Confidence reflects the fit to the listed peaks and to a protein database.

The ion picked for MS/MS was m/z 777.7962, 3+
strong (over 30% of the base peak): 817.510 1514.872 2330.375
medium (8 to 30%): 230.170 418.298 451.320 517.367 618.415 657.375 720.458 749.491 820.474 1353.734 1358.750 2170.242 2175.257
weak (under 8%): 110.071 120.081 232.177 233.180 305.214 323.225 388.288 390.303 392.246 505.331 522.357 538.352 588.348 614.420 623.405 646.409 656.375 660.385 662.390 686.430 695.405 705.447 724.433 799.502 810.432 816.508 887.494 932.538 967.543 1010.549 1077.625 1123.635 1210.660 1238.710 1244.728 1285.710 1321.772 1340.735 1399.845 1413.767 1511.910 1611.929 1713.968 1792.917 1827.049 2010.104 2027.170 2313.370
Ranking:
- [TMTpro]-SLISDFK[TMTpro]DPPTAK[TMTpro] 0.99
Modifications: a TMTpro tag on the N-terminus, a TMTpro tag on K7 and a TMTpro tag on K13
Formula: C88[13C]21H178N18[15N]6O30
Calculated mass: 2330.3667 Da
Precursor error: +0.0 ppm
Bond coverage: 12 of 12
Measured neutral mass: 2330.367 Da
Interpreted peaks:
- 120.081: imm F
- 305.214: tag ion
- 392.246: b1
- 451.320: y1
- 505.331: b2
- 522.357: y2
- 618.415: b3
- 623.405: y3
- 695.405: int DFK[TMTpro]
- 705.447: b4
- 720.458: y4
- 799.502: y5-H2O
- 810.432: int DFK[TMTpro]D
- 817.510: y5
- 820.474: b5
- 932.538: y6
- 967.543: b6
- 1399.845: b7
- 1511.910: y8
- 1514.872: b8
- 1611.929: b9
- 1713.968: y10
- 1827.049: y11

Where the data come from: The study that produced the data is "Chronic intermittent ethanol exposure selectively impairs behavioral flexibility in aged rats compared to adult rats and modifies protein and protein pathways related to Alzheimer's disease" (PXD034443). Sample organism: Rattus norvegicus. Conditions of this sample: material: hippocampus; time: young adult (8 weeks old at start); tmt mix: ethanol gavage and water gavage rats; fraction: 12. enzyme=trypsin. Measured on Q Exactive HF.